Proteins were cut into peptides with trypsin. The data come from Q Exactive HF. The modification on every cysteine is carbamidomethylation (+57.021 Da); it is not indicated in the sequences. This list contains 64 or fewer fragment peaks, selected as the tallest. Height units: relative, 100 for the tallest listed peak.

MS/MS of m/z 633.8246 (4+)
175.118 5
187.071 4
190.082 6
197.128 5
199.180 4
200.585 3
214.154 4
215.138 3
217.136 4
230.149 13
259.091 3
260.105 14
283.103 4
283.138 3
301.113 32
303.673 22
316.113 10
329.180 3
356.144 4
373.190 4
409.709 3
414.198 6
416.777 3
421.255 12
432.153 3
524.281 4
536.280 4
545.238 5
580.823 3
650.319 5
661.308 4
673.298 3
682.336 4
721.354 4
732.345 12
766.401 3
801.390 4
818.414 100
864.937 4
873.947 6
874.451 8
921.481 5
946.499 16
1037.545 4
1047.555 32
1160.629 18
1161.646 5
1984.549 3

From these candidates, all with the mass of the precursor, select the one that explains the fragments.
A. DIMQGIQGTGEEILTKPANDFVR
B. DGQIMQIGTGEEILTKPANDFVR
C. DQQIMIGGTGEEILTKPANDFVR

Candidate B.

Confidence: 99%
Assigned peaks: {"175.118": "y1", "421.255": "y3", "536.280": "y4", "650.319": "y5", "721.354": "y6", "818.414": "y7", "409.709": "y7 2+", "946.499": "y8", "1047.555": "y9", "524.281": "y9 2+", "1160.629": "y10", "580.823": "y10 2+", "766.401": "y13 2+", "873.947": "y16 2+", "301.113": "b3", "414.198": "b4", "545.238": "b5", "673.298": "b6", "801.390": "y7-NH3", "864.937": "y16-H2O 2+", "921.481": "y17-H2O 2+", "283.103": "b3-H2O", "187.071": "int. GE", "197.128": "int. LT-H2O", "215.138": "int. LT", "230.149": "int. TK", "259.091": "int. EE", "260.105": "int. MQ", "283.138": "int. PAN", "316.113": "int. GEE", "329.180": "int. IGTG", "373.190": "int. QIM", "874.451": "y16 2+ M+1"}